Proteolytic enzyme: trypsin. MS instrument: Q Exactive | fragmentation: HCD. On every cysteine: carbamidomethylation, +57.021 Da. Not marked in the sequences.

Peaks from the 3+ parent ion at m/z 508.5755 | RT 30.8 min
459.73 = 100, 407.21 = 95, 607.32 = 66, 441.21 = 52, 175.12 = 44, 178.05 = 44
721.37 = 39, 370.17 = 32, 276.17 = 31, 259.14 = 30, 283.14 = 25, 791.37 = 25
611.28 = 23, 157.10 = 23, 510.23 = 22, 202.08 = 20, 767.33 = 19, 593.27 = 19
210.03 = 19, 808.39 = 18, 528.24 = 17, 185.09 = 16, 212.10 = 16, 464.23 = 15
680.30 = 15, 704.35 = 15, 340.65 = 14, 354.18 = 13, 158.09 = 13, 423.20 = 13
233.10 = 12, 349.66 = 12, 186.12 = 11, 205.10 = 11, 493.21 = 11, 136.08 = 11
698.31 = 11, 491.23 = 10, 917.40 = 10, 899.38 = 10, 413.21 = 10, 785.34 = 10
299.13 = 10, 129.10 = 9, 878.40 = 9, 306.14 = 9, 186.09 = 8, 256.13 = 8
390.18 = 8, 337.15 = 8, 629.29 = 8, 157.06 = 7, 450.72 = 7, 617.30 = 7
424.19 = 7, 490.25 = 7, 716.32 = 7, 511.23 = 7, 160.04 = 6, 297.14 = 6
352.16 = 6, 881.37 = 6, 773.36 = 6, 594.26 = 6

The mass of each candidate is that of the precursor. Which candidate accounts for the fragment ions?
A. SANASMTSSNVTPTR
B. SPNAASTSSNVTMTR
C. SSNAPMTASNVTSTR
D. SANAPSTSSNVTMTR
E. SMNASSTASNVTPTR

Select B (SPNAASTSSNVTMTR).

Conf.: fairly confident
Ion assignments: 157.10 [a2], 158.09 [y1-NH3], 175.12 [y1], 185.09 [b2], 186.09 [int NA], 202.08 [int SN], 205.10 [int TM-CO], 212.10 [int PN], 233.10 [int TM], 259.14 [y2-NH3], 276.17 [y2], 283.14 [int PNA], 299.13 [b3], 352.16 [b4-H2O], 354.18 [int PNAA], 370.17 [b4], 390.18 [y3-NH3], 407.21 [y3], 413.21 [a5], 423.20 [b5-H2O], 441.21 [b5], 490.25 [y4-H2O], 491.23 [y4-NH3], 510.23 [b6-H2O], 528.24 [b6], 607.32 [y5], 611.28 [b7-H2O], 629.29 [b7], 698.31 [b8-H2O], 704.35 [y6-NH3], 716.32 [b8], 721.37 [y6], 785.34 [b9-H2O], 791.37 [y7-NH3], 808.39 [y7], 878.40 [y8-NH3], 899.38 [b10-H2O], 917.40 [b10]